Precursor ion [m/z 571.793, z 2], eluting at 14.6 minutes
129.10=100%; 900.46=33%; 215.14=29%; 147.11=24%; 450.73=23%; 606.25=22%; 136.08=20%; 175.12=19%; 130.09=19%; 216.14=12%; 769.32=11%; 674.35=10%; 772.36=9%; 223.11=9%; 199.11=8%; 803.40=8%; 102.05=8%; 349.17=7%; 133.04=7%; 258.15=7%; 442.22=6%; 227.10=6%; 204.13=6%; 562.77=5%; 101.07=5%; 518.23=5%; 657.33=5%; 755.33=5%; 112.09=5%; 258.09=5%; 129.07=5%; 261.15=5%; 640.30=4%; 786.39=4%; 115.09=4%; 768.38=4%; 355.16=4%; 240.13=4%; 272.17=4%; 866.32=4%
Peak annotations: 147.11 y1, 261.15 y2, 674.35 y5, 803.40 y6, 900.46 y7, 450.73 y7^2, 129.10 y1-18, 130.09 y1-17, 657.33 y5-17, 442.22 y7-17^2, 102.05 a1, 215.14 a2, 355.16 internal PEQ, 640.30 internal PEQRE, 101.07 immonium Q, 112.09 immonium R-17
Assignment: EIPEQRENK [99%]
Modified residues: none; Share of listed intensity explained: 60%; Backbone bonds with an ion: 5 of 8; Stretches of unproven order: E1-I2, Q5-E7

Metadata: Fragmentation: HCD. Material: synthetic peptides.